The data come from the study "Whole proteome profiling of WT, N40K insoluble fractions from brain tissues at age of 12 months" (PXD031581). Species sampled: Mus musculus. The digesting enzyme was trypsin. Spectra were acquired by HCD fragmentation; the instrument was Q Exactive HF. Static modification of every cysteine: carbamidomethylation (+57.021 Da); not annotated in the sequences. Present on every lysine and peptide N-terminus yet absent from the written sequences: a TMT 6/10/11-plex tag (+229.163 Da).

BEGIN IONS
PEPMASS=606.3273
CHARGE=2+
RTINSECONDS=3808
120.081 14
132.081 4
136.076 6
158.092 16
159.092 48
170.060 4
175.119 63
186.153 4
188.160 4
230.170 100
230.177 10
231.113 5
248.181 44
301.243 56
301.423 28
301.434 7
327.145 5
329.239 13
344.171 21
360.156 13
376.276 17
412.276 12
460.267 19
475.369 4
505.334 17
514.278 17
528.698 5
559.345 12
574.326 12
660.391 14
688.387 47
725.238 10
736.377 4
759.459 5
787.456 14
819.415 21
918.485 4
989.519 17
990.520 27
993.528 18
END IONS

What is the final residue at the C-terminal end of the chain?
Arginine, R.

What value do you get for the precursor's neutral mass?
1210.640 Da, from (m/z − 1.00728) × 2.

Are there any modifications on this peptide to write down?
Yes, modified as follows: oxidation on M2.

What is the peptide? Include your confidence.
{"VM(ox)FEVWR": "95%"}

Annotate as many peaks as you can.
imm(F) 120.081, y1-NH3 158.092, imm(W) 159.092, y1 175.119, intact tag 230.170, a1 301.243, b1 329.239, y2-NH3 344.171, b2-CH4SO 412.276, y3 460.267, b3-CH4SO 559.345, precursor-CH4SO^2 574.326, b4-CH4SO 688.387, y5 736.377, b5-CH4SO 787.456, y6-CH4SO 819.415

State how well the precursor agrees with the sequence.
Calc. m/z 606.3259, error +2.4 ppm.

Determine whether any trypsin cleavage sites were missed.
No.

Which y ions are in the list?
y1, y3 and y5.